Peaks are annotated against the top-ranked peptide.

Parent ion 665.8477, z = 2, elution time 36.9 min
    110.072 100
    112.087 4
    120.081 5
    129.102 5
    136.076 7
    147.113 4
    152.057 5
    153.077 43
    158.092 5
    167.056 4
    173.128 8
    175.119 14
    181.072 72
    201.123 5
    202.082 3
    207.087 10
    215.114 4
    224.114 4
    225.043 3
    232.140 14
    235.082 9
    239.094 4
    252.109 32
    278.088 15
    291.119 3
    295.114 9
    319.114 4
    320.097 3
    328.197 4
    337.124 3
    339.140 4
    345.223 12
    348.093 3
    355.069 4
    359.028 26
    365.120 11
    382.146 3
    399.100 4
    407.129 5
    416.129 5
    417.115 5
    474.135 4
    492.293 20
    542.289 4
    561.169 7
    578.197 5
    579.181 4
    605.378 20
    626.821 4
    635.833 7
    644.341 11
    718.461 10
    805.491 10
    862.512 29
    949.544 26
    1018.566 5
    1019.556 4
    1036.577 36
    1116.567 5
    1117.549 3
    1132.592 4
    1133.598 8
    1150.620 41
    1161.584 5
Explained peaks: y1 +R (175.12); y2 +G (232.14); y3 +L (345.22); y4 +F (492.29); y5 +L (605.38); y6 +I (718.46); y7 +S (805.49); y8 +G (862.51); y9 +S (949.54); y10 +S (1036.58); y11 +N (1150.62); b1 +[+43.0058]-H (181.07); b2 +N (295.11); b3 +S (382.15); y1-NH3 (158.09); y2-NH3 (215.11); y3-NH3 (328.20); y10-H2O (1018.57); y10-NH3 (1019.56); y11-NH3 (1133.60); b2-NH3 (278.09); b3-NH3 (365.12); a1 (153.08); int(SI-CO) (173.13); int(SI) (201.12); int(NS) (202.08); H immonium (110.07); R-NH3 immonium (112.09); F immonium (120.08)
Assignment: [+43.0058]-HNSSGSILFLGR, probability 99%
Mods: carbamylation on the N-terminus | Elemental formula: C57H91N19O18 | Mass error: +1.4 ppm | Explained intensity: 71% | Bond coverage: 11 of 11 | Protein's organism: Homo sapiens | Neutral mass: 1329.681 Da | Order not fixed by the main ion series: none

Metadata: The material is from Homo sapiens. Recorded for this sample: material: lung tissue; clinical group: adjacent non-tumor lung; method: label-free LC-MS/MS, Q Exactive, basic reversed-phase fractionation; fraction: bRPLC fraction 05. Digestion: trypsin. The method of fragmentation was HCD.